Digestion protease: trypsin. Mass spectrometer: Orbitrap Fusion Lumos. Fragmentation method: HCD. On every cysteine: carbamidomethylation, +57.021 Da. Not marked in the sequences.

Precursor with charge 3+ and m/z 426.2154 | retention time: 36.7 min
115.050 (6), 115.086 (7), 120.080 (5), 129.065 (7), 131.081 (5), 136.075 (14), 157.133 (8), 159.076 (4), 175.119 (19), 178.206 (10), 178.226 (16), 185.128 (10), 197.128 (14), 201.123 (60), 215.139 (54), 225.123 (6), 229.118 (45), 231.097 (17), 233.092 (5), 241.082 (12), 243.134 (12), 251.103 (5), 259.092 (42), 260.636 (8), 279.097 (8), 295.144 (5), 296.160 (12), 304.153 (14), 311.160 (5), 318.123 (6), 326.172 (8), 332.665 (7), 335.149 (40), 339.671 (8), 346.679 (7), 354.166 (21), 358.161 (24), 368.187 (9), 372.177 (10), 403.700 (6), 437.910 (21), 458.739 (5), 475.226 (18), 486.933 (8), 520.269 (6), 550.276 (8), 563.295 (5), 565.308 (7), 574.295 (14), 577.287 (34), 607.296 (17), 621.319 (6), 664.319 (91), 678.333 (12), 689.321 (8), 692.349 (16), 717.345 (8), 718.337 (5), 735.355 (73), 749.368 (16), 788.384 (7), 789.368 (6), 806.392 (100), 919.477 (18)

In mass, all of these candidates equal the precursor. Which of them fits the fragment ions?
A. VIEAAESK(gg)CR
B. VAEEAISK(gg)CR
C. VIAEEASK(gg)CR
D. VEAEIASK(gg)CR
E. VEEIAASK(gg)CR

The peptide is VEEIAASK(gg)CR (E). Matched ions (b and y): 5 for A, 5 for B, 7 for C, 8 for D and 11 for E.

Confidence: almost certain
Peak assignments: AS-CO internal = 131.08; IA-CO internal = 157.13; AS internal = 159.08; y_1 = 175.12; IA internal = 185.13; a_2 = 201.12; EI-CO internal = 215.14; EI-H2O internal = 225.12; b_2 = 229.12; EE-CO internal = 231.10; EE-H2O internal = 241.08; EI internal = 243.13; EE internal = 259.09; y_2-NH3 = 318.12; y_4^2 = 332.67; y_2 = 335.15; EEI-H2O internal = 354.17; b_3 = 358.16; EEI internal = 372.18; y_6^2 = 403.70; y_3 = 577.29; y_4 = 664.32; y_5-H2O = 717.35; y_5 = 735.36; y_6-H2O = 788.38; y_6-NH3 = 789.37; y_6 = 806.39; y_7 = 919.48